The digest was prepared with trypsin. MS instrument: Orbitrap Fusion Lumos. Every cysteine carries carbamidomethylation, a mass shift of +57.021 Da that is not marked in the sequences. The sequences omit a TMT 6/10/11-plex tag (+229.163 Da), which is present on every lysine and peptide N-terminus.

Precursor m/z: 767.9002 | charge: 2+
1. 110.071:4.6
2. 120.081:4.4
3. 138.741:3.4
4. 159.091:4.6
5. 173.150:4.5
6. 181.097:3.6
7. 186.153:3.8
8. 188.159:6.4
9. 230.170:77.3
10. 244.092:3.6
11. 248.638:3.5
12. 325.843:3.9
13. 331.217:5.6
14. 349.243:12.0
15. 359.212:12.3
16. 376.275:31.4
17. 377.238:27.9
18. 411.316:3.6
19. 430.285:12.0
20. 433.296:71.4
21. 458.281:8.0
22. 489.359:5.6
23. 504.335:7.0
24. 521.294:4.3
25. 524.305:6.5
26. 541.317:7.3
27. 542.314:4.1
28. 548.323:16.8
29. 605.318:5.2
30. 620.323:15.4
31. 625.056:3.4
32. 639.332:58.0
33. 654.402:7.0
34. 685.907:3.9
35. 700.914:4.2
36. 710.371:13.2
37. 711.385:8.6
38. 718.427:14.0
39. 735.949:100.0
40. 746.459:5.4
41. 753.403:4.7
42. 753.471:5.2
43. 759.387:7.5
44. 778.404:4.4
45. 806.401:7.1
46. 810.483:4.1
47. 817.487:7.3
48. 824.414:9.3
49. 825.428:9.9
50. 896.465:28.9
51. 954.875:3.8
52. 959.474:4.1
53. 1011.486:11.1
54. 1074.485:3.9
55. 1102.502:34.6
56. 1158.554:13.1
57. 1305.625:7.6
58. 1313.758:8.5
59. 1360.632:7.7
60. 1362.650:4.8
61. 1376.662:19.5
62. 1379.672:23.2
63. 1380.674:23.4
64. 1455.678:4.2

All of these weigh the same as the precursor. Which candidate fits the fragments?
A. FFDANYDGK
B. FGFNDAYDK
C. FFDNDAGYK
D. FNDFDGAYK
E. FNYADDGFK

A (FFDANYDGK). How many b and y ions match? 14 for A, 3 for B, 7 for C, 3 for D and 3 for E.

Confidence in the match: high
Peak labels:
- immonium F, 120.08
- whole tag, 230.17
- a1, 349.24
- y1, 376.28
- b1, 377.24
- y2, 433.30
- b2, 524.31
- y3, 548.32
- b3, 639.33
- b4, 710.37
- y4, 711.39
- p-NH3++, 759.39
- b5-H2O, 806.40
- b5, 824.41
- y5, 825.43
- y6, 896.47
- y7, 1011.49
- b7, 1102.50
- y8, 1158.55